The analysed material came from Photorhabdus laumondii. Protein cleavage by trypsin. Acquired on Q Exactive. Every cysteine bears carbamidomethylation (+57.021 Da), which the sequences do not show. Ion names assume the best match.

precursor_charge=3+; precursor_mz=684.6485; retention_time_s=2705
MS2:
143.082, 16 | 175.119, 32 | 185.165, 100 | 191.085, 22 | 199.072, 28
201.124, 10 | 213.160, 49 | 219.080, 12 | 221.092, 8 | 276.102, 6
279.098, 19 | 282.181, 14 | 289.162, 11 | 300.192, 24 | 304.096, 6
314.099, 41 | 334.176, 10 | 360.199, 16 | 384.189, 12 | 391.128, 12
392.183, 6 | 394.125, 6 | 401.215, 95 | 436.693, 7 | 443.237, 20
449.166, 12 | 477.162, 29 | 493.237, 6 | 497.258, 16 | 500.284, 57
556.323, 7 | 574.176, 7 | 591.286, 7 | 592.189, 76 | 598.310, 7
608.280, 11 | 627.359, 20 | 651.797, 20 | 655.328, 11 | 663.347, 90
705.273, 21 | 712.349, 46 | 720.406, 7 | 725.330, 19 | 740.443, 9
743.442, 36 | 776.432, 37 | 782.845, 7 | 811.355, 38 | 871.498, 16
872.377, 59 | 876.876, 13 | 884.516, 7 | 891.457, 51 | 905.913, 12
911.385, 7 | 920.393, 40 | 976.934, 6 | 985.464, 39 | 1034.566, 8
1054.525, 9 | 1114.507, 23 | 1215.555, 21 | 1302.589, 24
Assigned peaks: y1 +R = 175.119; y2 +N = 289.162; y3 +A = 360.199; y4 +H = 497.258; y5 +T = 598.310; y6 +G = 655.328; y7 +G = 712.349; y8 +C = 872.377; y8++ = 436.693; y9 +L = 985.464; y9++ = 493.237; y10 +E = 1114.507; y11 +T = 1215.555; y11++ = 608.280; y12 +S = 1302.589; y12++ = 651.797; y13++ +F = 725.330; y14++ +D = 782.845; y15++ +G = 811.355; y16++ +M = 876.876; y17++ +S = 920.393; y18++ +L = 976.934; b2 +VL = 213.160; b3 +S = 300.192; y17-H2O++ = 911.385; b3-H2O = 282.181; a2 = 185.165; internal SM-CO = 191.085; internal LS = 201.124; internal SM = 219.080; internal SMG = 276.102; internal MGD = 304.096; internal SMGD = 391.128
Candidate peptides:
1) VLSMGDFSTELCGGTHANR (confidence 99%)
Modified residues: only the fixed ones
Elemental formula: C84H134N26O30S2
Precursor mass error: +1.8 ppm
Share of listed intensity explained: 48%
Cleavages seen: 18 of 18
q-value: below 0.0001
Protein: Alanine--tRNA ligase (alaS, Q7N7A5)
Organism: Photorhabdus laumondii
Neutral mass: 2050.924 Da
Residues the ladder does not order: none